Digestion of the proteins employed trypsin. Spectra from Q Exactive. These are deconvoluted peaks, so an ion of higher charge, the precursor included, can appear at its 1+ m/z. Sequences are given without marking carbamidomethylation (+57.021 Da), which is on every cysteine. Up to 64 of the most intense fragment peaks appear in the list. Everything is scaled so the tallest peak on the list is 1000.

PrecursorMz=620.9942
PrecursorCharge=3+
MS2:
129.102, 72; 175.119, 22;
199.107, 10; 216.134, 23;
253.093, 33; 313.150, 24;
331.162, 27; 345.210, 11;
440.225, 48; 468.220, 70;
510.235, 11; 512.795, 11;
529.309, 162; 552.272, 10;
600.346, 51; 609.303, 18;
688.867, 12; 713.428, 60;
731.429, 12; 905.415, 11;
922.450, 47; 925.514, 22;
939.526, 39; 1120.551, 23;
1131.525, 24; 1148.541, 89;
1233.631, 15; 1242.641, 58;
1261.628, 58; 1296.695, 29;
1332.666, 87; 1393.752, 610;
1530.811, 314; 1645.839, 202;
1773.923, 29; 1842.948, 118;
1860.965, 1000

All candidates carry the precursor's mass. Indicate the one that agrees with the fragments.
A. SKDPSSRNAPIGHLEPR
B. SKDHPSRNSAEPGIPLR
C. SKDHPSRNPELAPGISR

Candidate C, SKDHPSRNPELAPGISR. Series b and y, matched ions: 6 for A, 11 for B and 17 for C.

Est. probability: 0.99
Marked peaks: y1 = 175.119, y5 = 529.309, y6 = 600.346, y7 = 713.428, y9 = 939.526, y12 = 1296.695, y13 = 1393.752, y14 = 1530.811, y15 = 1645.839, y16 = 1773.923, b2 = 216.134, b3 = 331.162, b4 = 468.220, b8 = 922.450, b10 = 1148.541, b11 = 1261.628, b12 = 1332.666, y13-NH3^2 = 688.867, b2-NH3 = 199.107, b3-H2O = 313.150, b8-NH3 = 905.415, b10-NH3 = 1131.525, a4 = 440.225, a10 = 1120.551, a11 = 1233.631, precursor = 1860.965, internal-DH = 253.093